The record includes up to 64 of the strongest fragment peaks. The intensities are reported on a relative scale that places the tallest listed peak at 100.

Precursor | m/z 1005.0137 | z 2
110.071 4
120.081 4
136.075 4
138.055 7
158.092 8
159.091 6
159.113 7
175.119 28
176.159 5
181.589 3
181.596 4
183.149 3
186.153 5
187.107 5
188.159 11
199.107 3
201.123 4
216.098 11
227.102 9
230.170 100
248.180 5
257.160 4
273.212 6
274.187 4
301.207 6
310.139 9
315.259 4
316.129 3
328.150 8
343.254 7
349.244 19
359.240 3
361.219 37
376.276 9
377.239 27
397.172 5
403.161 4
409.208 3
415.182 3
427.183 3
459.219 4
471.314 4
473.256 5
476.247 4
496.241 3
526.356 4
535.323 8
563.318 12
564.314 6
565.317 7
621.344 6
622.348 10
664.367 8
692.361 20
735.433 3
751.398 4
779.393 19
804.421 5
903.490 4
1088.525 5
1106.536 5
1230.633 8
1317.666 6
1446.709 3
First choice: [+229.1629]-FWESPETVSQLDSVR 99%
Modified residues: a TMT 6/10/11-plex tag on the N-terminus
Molecular formula: C87[13C]4H138N21[15N]O29
Monoisotopic mass: 2008.0105 Da
Error: +1.2 ppm
Share of listed intensity explained: 74%
Cleavages seen: 10 of 14
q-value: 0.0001
Order not fixed by the main ion series: P5-T7, S9-L11
Matched peaks: F immonium at 120.081; y1-NH3 at 158.092; W immonium at 159.091; internal VS-CO at 159.113; y1 at 175.119; internal VS at 187.107; internal PE-CO at 199.107; internal TV at 201.123; internal SQ at 216.098; internal PE at 227.102; intact tag at 230.170; y2-NH3 at 257.160; y2 at 274.187; internal PET-H2O at 310.139; internal WE at 316.129; internal PET at 328.150; a1 at 349.244; y3 at 361.219; b1 at 377.239; internal WES at 403.161; internal SPET at 415.182; y4-NH3 at 459.219; y4 at 476.247; a2 at 535.323; b2 at 563.318; a3 at 664.367; b3 at 692.361; a4 at 751.398; b4 at 779.393; y7 at 804.421; y8 at 903.490; b7-H2O at 1088.525; b7 at 1106.536; y11 at 1230.633; y12 at 1317.666; y13 at 1446.709

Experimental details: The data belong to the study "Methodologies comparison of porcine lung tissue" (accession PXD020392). The sample was sourced from Sus scrofa domesticus. Sample details: material: lung tissue; tmt mix: control and hydrogen sulfide inhalation lung samples; fraction: fraction 4. Peptides were generated by digestion with trypsin. MS2 spectra: HCD, acquired on Orbitrap Fusion Lumos.